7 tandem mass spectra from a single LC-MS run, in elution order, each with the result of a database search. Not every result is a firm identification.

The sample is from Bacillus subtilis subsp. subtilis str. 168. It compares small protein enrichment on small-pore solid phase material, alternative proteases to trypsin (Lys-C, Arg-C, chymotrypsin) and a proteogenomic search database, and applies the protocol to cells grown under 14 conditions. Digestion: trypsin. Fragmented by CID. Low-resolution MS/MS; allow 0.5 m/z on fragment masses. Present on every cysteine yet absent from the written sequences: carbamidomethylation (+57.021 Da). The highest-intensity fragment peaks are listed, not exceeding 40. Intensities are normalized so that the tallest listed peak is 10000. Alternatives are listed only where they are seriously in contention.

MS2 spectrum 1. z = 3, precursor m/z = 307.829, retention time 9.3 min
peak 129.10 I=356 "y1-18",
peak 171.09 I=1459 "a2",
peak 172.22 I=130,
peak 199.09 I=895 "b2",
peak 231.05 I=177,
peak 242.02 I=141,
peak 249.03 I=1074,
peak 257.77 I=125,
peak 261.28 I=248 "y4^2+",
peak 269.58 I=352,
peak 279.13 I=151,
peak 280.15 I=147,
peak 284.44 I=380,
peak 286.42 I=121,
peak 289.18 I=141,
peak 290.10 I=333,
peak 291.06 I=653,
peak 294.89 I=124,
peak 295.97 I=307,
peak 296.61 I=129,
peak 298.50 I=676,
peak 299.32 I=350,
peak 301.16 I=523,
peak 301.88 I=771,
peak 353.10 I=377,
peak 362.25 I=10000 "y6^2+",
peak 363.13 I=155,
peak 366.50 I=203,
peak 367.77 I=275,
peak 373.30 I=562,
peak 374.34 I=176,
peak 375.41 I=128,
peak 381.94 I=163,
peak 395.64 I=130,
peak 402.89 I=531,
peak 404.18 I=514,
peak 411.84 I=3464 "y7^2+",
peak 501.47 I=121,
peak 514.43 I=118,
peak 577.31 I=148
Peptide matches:
1) VVSDKMDK: 60%
Neutral mass: 920.465 Da

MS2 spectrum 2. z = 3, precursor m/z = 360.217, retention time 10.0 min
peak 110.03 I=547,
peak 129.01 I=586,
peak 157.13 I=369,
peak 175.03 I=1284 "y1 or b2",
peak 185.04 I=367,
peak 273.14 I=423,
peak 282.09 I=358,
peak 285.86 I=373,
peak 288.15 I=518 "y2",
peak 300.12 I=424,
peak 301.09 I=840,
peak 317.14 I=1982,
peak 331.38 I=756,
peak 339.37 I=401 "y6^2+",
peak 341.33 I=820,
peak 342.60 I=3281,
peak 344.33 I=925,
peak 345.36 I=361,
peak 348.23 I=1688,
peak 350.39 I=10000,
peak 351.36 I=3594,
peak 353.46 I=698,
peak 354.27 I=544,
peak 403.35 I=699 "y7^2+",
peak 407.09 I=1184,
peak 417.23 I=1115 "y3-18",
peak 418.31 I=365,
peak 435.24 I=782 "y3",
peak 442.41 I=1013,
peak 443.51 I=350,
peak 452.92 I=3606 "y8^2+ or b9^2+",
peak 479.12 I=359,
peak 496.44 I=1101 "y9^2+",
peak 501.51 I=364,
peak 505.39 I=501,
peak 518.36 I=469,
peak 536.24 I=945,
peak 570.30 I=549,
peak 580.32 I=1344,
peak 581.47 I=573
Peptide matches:
1) SSVKGGKFLR: 99%
Calculated mass: 1077.6295 Da; Bonds covered: 5 of 9; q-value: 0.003; Protein's organism: Bacillus subtilis; Neutral mass: 1077.629 Da; Order not shown by the fragments: S2-V3, G5-K7, L9-R10

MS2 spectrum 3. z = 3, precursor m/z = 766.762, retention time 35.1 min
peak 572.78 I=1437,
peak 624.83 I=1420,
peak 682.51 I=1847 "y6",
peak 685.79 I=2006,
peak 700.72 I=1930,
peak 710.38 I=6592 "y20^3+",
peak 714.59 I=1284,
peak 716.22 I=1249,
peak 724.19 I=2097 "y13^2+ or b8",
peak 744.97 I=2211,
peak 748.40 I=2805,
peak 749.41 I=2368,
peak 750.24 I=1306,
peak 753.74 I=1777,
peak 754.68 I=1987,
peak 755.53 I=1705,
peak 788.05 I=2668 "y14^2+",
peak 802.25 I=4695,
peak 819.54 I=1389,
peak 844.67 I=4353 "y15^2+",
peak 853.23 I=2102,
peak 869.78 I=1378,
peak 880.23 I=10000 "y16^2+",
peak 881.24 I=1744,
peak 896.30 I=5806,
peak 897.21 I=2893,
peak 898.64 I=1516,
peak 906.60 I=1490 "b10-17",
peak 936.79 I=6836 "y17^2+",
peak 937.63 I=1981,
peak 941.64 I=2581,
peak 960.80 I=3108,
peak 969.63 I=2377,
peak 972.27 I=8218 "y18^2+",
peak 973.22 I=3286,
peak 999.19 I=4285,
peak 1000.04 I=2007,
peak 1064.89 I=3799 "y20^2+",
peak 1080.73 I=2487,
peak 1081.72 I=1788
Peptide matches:
1) GLGQAIALQALEKGHEVHALSR: 90%
Calculated mass: 2297.2604 Da; Bonds covered: 7 of 21; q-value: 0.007; Protein's organism: Bacillus subtilis; Neutral mass: 2297.264 Da; Order not shown by the fragments: G1-L2, G3-Q4, Q9-E16, V17-R22

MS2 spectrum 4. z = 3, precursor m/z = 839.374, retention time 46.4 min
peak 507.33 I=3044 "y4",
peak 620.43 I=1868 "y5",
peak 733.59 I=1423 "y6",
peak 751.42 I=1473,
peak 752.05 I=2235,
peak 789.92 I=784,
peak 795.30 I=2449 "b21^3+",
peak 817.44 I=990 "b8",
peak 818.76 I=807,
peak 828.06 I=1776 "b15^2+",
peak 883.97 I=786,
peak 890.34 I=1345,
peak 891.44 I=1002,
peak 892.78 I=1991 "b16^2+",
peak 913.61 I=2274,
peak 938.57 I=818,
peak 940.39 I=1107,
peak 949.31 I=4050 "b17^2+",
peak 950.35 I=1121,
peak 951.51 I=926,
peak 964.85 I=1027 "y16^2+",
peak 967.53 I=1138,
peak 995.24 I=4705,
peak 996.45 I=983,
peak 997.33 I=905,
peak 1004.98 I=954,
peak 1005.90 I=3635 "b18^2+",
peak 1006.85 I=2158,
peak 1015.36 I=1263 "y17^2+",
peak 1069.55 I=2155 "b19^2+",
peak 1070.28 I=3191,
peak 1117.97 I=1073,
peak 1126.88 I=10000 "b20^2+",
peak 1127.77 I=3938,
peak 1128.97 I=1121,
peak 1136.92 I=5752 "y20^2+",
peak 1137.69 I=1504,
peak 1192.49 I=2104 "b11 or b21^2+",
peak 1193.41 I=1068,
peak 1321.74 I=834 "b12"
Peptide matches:
1) LMDGATEVKCSEFGEELIKNMD: 99%
Calculated mass: 2515.1281 Da; Bonds covered: 12 of 21; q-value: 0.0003; Protein's organism: Bacillus subtilis; Neutral mass: 2515.100 Da; Order not shown by the fragments: L1-M2, D3-A5, E7-V8, K9-E12, F13-E15

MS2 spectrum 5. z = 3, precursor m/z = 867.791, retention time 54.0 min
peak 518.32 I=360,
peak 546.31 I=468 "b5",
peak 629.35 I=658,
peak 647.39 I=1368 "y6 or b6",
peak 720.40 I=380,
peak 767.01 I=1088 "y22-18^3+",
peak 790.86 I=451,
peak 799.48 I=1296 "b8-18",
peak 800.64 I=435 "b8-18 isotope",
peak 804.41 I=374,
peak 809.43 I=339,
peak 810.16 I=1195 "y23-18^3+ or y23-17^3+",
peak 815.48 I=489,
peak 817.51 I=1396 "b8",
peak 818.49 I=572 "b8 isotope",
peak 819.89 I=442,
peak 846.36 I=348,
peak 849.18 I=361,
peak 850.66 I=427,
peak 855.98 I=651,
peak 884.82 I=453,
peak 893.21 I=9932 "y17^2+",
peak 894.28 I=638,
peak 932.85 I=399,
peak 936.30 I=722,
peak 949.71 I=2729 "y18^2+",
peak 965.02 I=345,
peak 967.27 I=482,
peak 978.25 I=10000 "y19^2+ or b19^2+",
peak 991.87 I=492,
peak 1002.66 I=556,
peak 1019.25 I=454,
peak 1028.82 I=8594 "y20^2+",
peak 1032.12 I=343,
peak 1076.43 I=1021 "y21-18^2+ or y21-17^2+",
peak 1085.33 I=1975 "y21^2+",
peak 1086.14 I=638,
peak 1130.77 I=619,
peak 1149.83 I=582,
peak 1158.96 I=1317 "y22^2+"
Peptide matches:
1) GVEFLTGLPVTNVEGNVIDLKDGSK: 90%
Calculated mass: 2600.3697 Da; Bonds covered: 5 of 24; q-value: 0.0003; Protein's organism: Bacillus subtilis; Neutral mass: 2600.351 Da; Order not shown by the fragments: G1-E3, T6-G7, P9-K25

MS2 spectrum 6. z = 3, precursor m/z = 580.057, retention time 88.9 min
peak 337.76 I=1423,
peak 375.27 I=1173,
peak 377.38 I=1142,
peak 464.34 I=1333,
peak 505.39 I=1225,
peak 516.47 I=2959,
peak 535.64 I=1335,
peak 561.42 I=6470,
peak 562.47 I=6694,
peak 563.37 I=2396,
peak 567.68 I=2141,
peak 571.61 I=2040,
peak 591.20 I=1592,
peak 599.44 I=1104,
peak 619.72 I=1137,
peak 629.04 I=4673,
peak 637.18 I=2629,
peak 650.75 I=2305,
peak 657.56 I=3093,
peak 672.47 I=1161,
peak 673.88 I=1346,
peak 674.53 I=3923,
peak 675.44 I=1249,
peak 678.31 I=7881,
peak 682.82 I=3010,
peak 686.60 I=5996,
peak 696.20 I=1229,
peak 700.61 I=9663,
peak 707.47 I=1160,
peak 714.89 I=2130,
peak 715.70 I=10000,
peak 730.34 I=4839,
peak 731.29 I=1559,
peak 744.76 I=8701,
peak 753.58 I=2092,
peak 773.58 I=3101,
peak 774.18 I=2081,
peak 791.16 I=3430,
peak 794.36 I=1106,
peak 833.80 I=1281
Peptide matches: not identified
Neutral mass: 1737.149 Da

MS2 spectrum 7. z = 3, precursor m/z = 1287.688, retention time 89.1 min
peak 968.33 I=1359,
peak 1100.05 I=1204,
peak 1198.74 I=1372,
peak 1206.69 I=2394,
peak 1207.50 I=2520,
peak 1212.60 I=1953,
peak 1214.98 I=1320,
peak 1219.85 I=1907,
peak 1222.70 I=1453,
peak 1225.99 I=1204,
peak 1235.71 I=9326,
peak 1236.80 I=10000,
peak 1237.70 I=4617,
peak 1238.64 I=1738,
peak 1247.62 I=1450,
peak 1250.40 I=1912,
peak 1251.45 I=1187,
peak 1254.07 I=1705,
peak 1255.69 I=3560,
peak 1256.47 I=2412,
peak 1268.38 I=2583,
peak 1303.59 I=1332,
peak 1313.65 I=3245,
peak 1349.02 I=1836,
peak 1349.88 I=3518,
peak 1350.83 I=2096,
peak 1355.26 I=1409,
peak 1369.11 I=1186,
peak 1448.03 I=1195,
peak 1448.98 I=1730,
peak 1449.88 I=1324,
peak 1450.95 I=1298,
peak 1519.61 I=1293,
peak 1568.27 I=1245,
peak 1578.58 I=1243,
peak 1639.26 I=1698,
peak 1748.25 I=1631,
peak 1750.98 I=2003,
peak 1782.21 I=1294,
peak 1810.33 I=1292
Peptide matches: no confident match
Neutral mass: 3860.042 Da